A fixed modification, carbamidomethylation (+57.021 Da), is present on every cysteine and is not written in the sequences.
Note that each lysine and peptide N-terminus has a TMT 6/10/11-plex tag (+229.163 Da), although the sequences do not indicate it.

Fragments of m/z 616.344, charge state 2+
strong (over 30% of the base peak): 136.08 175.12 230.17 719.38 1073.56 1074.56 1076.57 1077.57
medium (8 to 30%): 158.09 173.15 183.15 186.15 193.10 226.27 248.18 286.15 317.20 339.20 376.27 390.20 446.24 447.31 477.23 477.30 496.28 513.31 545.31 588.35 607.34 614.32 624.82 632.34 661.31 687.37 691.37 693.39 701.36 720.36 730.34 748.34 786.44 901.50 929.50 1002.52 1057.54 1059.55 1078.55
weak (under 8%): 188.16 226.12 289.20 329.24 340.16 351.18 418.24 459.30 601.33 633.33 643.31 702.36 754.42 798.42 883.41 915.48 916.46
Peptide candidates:
1. SEVSSPIQR [99%]
Modified residues: only the fixed ones; Calculated mass: 1230.6771 Da; Bond coverage: 7 of 8; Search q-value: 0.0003
Interpreted peaks: y1-NH3 at 158.09; y1 at 175.12; cleaved tag at 230.17; y2-NH3 at 286.15; a1 at 289.20; b1 at 317.20; int(PIQ) at 339.20; a2 at 418.24; b2 at 446.24; y4-NH3 at 496.28; y4 at 513.31; b3 at 545.31; prec-H2O^2 at 607.34; b4-H2O at 614.32; b4 at 632.34; y6 at 687.37; a5 at 691.37; b5-H2O at 701.36; b5 at 719.38; y7 at 786.44; b6-H2O at 798.42; y8 at 915.48; b7 at 929.50

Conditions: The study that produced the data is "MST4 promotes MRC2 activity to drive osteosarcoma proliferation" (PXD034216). Origin (species): Homo sapiens. The sample: strain: SaOS-2; material: osteosarcoma cells; tmt mix: MST4 overexpression and empty vector control, three replicates each. For digestion, trypsin was used. The mass spectrometer used was Orbitrap Fusion, with HCD as the fragmentation method.